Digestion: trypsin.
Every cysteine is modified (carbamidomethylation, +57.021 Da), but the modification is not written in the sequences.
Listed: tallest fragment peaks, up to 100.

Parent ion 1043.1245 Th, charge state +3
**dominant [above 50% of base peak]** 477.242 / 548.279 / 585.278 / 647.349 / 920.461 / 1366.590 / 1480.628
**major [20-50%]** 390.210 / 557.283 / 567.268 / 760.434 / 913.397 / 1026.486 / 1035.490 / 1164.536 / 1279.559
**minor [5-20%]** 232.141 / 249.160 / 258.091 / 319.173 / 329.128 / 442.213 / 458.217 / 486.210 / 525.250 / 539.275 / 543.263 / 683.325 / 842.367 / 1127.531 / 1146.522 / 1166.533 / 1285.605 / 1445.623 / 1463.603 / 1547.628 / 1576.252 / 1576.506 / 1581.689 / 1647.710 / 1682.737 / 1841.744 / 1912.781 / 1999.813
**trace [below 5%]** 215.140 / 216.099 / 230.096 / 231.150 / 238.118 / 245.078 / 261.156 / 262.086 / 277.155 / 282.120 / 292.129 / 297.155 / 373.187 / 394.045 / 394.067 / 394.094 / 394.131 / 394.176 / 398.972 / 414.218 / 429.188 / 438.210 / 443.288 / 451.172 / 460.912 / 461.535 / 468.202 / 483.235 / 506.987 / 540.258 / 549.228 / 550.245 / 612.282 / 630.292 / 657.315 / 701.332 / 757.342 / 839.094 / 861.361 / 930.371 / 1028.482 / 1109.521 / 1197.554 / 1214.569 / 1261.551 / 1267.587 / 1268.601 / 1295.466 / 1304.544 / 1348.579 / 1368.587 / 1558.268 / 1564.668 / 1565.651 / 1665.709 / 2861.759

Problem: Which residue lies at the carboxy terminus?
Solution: Arginine (R).

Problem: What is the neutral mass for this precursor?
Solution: Result 3126.352 Da; calc: (m/z − 1.00728) × 3.

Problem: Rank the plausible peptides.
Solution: GHSGFVPCALTSACTTNSDEDCIVASASGR
Estimated probability: 99%

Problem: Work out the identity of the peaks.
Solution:
215.140  internal LT
216.099  internal TN
230.096  internal PC-CO
232.141  y2
245.078  internal DE
258.091  internal PC
262.086  internal CT
282.120  b3
292.129  internal SGF
319.173  y3
329.128  internal PCA
373.187  y4-NH3
390.210  y4
429.188  internal HSGF
442.213  internal PCAL
458.217  a5
468.202  b5-H2O
477.242  y5
486.210  b5
543.263  internal PCALT
548.279  y6
557.283  a6
567.268  b6-H2O
585.278  b6
630.292  internal PCALTS
647.349  y7
760.434  y8
842.367  b8
913.397  b9
920.461  y9
1026.486  b10
1035.490  y10
1109.521  b11-H2O
1127.531  b11
1146.522  y11-H2O
1164.536  y11
1214.569  b12
1261.551  y12-H2O
1267.587  b13-H2O
1268.601  b13-H2O isotope
1279.559  y12
1285.605  b13
1348.579  y13-H2O
1366.590  y13
1445.623  b14
1463.603  y14-NH3
1480.628  y14
1564.668  y15-NH3
1581.689  y15
1647.710  b16
1665.709  y16-NH3
1682.737  y16

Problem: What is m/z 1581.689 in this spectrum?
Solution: m/z 1581.689 corresponds to y15, i.e. the last 15 residues (TNSDEDCIVASASGR), charge 1+.